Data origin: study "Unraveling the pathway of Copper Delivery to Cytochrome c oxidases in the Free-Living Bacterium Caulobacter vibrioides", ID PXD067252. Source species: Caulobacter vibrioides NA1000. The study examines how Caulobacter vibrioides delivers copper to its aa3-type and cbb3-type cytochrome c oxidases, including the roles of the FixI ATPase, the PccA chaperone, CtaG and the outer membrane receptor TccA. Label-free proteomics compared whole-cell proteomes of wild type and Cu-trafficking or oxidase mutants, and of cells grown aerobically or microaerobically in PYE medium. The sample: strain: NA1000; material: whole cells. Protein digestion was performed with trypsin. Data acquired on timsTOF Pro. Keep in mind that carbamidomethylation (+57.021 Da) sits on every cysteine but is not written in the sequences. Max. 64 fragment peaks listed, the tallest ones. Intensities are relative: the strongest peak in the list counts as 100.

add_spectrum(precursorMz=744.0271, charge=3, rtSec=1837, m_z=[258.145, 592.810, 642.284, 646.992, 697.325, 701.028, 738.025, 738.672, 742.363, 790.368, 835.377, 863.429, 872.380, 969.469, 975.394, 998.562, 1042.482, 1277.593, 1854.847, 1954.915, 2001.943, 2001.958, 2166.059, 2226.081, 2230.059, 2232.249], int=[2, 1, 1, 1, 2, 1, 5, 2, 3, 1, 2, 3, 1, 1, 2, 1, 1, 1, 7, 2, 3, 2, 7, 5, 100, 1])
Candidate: EVFEHM(ox)WAGEGRPAEIVEK
Assignment confidence: 0.99
Elemental formula: C99H148N26O31S
Calculated monoisotopic mass: 2229.0525 Da
Mass error: +3.1 ppm
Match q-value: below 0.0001
Protein: Aspartyl/glutamyl-tRNA(Asn/Gln) amidotransferase subunit B (gatB, Q9A5L1)
Protein's organism: Caulobacter vibrioides
Measured neutral mass: 2229.059 Da
Residues the ladder does not order: E1-V2, M6-W7, G9-E10, G11-V17
Explained peaks:
2230.059  precursor
1854.847  y16
738.025  precursor-H2O 3+
2001.943  y17
863.429  y15 2+
1954.915  b17
258.145  y2-H2O
975.394  b7
642.284  b5
1042.482  b18 2+
592.810  y11 2+
998.562  y9